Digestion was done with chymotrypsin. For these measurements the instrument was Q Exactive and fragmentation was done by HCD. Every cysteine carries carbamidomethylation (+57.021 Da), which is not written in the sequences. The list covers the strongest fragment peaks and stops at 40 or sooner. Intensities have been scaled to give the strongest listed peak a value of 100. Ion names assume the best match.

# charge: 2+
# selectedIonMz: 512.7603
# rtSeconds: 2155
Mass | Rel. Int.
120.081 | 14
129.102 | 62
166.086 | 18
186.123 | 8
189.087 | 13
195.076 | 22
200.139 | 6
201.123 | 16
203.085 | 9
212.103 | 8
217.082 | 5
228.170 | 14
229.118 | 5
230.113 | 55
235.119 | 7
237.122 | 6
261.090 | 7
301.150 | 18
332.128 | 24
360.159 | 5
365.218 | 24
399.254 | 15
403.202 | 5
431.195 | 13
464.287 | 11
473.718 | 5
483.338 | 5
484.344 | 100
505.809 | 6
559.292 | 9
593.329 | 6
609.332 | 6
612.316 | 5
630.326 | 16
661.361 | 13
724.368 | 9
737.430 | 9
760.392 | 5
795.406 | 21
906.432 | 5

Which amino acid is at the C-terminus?
F, that is, phenylalanine.

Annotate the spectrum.
120.081: imm(F) | 166.086: y1 | 212.103: b2-H2O | 230.113: b2 | 237.122: y2 | 301.150: b3 | 332.128: int(AME) | 360.159: int(MEV) | 365.218: y3 | 431.195: int(AMEV) | 464.287: y4 | 593.329: y5 | 724.368: y6 | 795.406: y7 | 906.432: y8-NH3

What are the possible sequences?
TQAMEVKAF (confidence 0.99)

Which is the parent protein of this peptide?
Leucine-rich PPR motif-containing protein, mitochondrial (LRPPRC, P42704), residues 1084 to 1092.

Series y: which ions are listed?
y1, y2, y3, y4, y5, y6 and y7.

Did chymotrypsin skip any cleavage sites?
There are none.